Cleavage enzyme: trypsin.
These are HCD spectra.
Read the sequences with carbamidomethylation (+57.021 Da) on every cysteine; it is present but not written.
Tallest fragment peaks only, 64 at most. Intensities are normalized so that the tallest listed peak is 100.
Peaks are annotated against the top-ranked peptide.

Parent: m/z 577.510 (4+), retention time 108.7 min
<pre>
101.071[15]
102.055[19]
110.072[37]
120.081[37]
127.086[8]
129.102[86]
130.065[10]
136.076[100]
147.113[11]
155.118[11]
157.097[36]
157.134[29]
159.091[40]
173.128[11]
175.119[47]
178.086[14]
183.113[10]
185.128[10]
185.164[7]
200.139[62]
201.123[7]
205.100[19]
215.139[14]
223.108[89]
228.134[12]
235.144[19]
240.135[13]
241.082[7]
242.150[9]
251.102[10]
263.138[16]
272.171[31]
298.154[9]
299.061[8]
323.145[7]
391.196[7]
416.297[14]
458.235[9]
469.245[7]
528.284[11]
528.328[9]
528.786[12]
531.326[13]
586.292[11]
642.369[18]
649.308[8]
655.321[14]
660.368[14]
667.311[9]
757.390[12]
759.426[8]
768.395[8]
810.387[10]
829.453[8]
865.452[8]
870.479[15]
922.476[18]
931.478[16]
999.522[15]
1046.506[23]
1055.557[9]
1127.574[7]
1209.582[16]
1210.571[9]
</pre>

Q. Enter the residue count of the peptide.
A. The peptide is 19 residues long.

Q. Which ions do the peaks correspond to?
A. {"y1": 175.119, "y3": 416.297, "y4": 531.326, "y5": 660.368, "y6": 759.426, "y8": 931.478, "y9": 1046.506, "y10": 1209.582, "b2": 251.102, "y3-NH3++": 200.139, "a2": 223.108, "immonium E": 102.055, "immonium Y": 136.076, "immonium W": 159.091}

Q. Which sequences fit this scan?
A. SYTMDDAWKYN[Deamidated]GDVEDIKR [0.99]

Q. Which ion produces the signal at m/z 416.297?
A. Peak m/z 416.297 -> y3: the last 3 residues (IKR), charge 1+.

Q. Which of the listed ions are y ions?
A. y1, y3, y4, y5, y6, y8, y9 and y10.